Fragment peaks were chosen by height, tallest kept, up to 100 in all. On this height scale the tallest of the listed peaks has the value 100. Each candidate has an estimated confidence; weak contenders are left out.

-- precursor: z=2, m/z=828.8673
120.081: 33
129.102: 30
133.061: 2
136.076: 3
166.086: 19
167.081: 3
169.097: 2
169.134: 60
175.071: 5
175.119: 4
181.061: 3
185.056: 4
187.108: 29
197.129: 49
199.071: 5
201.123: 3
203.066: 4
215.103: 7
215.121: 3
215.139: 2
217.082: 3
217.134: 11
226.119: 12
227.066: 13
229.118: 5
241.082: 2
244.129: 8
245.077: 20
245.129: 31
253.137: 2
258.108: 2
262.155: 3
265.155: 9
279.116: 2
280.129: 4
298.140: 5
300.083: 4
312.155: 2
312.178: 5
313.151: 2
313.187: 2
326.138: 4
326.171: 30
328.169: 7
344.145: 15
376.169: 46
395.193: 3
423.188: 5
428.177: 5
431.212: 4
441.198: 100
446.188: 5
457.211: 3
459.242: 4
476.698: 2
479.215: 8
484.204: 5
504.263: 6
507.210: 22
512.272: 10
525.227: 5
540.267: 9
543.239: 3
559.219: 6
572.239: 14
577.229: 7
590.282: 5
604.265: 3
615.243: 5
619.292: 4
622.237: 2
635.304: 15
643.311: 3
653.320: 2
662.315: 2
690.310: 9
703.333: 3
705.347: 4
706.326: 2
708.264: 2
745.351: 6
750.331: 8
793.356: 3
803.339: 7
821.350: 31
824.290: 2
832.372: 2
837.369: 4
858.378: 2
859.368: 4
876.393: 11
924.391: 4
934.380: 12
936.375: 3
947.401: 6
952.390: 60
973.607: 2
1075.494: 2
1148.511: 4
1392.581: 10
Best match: DSDKPFMMPVEDVF [very strong]
Calculated monoisotopic mass: 1655.7211 Da
Explained intensity: 50%
Backbone bonds with an ion: 10 of 13
Source protein: Elongation factor Tu (tuf, P64028)
Peak labels: imm. F 120.08, y1 166.09, a2 175.07, b2-H2O 185.06, b2 203.07, y2 265.16, b3-H2O 300.08, int. PVE 326.17, int. MPV 328.17, int. VED 344.15, int. PFM 376.17, b4-H2O 428.18, int. PVED 441.20, b4 446.19, int. MPVE 457.21, b8(2+) 476.70, int. KPFM 504.26, int. PFMM 507.21, b9(2+) 525.23, int. PVEDV 540.27, b5 543.24, y5-H2O 590.28, int. PFMMP 604.27, a6 662.32, b6 690.31, int. PFMMPV 703.33, y6 705.35, a7 793.36, b7-H2O 803.34, b7 821.35, a8 924.39, b8-H2O 934.38, b8 952.39, b10 1148.51, b12 1392.58

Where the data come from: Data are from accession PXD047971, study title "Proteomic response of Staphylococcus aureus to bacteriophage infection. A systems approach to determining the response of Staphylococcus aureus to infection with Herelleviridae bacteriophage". Sample organism: Staphylococcus aureus. Enzyme: trypsin. Data were collected on Q Exactive HF.